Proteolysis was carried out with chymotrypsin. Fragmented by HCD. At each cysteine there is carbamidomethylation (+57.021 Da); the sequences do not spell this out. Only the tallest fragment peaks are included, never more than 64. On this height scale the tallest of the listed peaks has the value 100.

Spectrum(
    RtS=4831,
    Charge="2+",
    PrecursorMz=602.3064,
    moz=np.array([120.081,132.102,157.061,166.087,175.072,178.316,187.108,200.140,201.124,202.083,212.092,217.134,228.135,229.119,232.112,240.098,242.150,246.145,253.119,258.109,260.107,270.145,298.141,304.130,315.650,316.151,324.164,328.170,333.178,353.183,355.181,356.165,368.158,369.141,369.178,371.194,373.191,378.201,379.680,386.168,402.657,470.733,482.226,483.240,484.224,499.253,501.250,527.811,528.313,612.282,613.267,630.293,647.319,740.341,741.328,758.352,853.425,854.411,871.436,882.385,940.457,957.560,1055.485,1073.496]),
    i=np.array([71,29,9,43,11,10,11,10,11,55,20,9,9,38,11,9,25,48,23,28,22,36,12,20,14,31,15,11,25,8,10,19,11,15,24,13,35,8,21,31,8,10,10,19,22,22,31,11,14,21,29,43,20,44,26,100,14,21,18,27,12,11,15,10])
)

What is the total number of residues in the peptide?
10 residues in total.

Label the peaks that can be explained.
132.102: y1; 201.124: int. IS; 202.083: int. SN; 228.135: y2-H2O; 229.119: y2-NH3; 232.112: a2; 240.098: int. QE-H2O; 242.150: int. IQ; 246.145: y2; 258.109: int. QE; 260.107: b2; 316.151: y3-NH3; 333.178: y3; 353.183: int. IQE-H2O; 355.181: b3-H2O; 356.165: b3-NH3; 368.158: int. QEQ-H2O; 371.194: int. IQE; 373.191: b3; 386.168: int. QEQ; 483.240: b4-H2O; 484.224: b4-NH3; 499.253: int. IQEQ; 501.250: b4; 612.282: b5-H2O; 613.267: b5-NH3; 630.293: b5; 740.341: b6-H2O; 741.328: b6-NH3; 758.352: b6; 853.425: b7-H2O; 854.411: b7-NH3; 871.436: b7; 940.457: b8-H2O; 1055.485: b9-NH3

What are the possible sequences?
{"QMIQEQISNL": "confident, 99%"}